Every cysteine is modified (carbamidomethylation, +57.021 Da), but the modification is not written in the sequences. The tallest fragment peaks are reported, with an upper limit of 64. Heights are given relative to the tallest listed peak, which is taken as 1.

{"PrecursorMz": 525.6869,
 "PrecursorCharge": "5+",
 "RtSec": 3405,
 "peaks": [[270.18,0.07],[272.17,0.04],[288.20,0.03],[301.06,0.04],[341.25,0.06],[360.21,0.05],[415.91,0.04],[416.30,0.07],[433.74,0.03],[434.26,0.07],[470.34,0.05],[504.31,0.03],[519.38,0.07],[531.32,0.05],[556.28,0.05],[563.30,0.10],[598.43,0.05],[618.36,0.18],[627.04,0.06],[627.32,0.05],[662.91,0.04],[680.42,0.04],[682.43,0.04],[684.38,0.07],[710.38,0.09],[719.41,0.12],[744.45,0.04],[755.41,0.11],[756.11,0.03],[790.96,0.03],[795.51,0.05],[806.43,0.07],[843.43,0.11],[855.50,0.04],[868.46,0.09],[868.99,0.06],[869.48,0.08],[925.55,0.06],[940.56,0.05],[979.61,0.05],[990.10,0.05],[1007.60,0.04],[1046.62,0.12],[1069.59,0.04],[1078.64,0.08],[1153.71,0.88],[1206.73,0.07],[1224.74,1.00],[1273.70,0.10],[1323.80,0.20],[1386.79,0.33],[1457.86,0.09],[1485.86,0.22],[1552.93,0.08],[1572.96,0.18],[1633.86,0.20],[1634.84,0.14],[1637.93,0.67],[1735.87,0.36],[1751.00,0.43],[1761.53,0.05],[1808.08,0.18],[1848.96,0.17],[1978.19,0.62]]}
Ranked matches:
1) GHRVEQVKELPLVVSNEFESVTK (prob. 0.90)
Mass error: +0.4 ppm; Intensity explained: 12%; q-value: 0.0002; Protein: Large ribosomal subunit protein uL4 (RPL4B, A0A1D8PFV1); Location: 140-162; Taxon: Candida albicans; Observed mass: 2623.398 Da
Fragment annotation: 434.26 y4, 563.30 y5, 710.38 y6, 806.43 b7, 1273.70 b11, 1386.79 b12, 1457.86 a13, 1485.86 b13

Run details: organism=Candida albicans. The sample: strain: T0; genotype: wild type; material: cells; medium: YPD; time: exponential phase (OD 1.0-1.5). enzyme=trypsin. The peptides were measured on Q Exactive.